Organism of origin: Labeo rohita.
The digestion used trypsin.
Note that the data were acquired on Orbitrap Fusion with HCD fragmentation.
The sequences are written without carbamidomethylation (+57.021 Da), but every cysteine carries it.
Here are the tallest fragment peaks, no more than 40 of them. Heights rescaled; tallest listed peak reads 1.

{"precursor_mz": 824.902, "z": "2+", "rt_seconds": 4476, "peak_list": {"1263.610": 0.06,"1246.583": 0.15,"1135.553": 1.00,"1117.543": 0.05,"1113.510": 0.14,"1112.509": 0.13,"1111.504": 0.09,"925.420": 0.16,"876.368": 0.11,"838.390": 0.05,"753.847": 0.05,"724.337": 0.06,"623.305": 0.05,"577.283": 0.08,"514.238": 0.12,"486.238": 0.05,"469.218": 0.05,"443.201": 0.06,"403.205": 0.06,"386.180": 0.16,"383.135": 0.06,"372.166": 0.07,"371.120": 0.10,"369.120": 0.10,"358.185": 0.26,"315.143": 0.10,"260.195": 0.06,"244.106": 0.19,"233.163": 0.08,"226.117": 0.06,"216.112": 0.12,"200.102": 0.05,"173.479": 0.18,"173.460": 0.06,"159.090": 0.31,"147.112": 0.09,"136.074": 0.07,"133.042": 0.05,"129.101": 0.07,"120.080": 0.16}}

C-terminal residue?
Lysine, i.e. K.

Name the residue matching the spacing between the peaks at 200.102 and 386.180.
The gap comes to 186.078. The residue that fits is tryptophan (W), residue mass 186.079.

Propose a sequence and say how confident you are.
AAGWQPISNFSDDIK
Match confidence: 99%
Runners-up: -

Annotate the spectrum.
120.08 → imm. F
129.10 → y1-H2O
147.11 → y1
159.09 → imm. W
200.10 → b3
216.11 → internal GW-CO
226.12 → internal QP
244.11 → internal GW
260.20 → y2
315.14 → internal WQ
358.19 → a4
372.17 → internal GWQ
386.18 → b4
443.20 → internal AGWQ
469.22 → internal GWQP
514.24 → b5
577.28 → y5
623.31 → y11-H2O(2+)
838.39 → y7
925.42 → y8
1117.54 → y10-H2O
1135.55 → y10
1246.58 → y11-NH3
1263.61 → y11

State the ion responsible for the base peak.
m/z 1135.553 is y10: the last 10 residues (PISNFSDDIK), charge 1+.